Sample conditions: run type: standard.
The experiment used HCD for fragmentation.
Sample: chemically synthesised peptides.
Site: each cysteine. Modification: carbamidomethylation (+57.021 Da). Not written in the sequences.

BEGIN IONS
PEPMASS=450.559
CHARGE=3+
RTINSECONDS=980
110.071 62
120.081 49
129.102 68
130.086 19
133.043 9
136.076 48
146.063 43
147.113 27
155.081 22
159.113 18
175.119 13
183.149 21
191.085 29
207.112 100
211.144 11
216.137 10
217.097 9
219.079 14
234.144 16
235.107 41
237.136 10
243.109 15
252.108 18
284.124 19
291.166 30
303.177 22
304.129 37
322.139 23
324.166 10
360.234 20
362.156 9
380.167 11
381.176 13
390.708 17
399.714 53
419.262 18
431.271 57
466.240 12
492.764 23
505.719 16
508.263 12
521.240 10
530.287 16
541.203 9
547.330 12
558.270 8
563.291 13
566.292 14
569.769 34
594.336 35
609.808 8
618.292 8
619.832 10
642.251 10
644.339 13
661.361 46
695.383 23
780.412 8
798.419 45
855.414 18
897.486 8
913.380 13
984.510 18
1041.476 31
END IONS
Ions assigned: 147.113 -> y1, 234.144 -> y2, 291.166 -> y3, 419.262 -> y4, 661.361 -> y6, 798.419 -> y7, 399.714 -> y7 2+, 897.486 -> y8, 492.764 -> y9 2+, 566.292 -> y10 2+, 609.808 -> y11 2+, 219.079 -> b2, 129.102 -> y1-H2O, 130.086 -> y1-NH3, 216.137 -> y2-H2O, 530.287 -> y5-NH3, 644.339 -> y6-NH3, 780.412 -> y7-H2O, 390.708 -> y7-H2O 2+, 191.085 -> a2, 304.129 -> int(SFS-H2O), 322.139 -> int(SFS), 324.166 -> int(SVH), 380.167 -> int(HNQ), 508.263 -> int(HNQK), 110.071 -> Imm-H, 120.081 -> Imm-F
Candidates, best first:
1. MSFSVHNQKGSK (almost certain)
Chemical formula: C57H92N18O18S | Residues whose order the peaks leave open: N7-Q8
Likely co-fragmented peptide: IPPGECTYAGRK, 3+, precursor 450.23. Ions: 211.144 -> b2, 360.234 -> y3, 431.271 -> y4, 594.336 -> y5, 695.383 -> y6, 855.414 -> y7, 1041.476 -> y9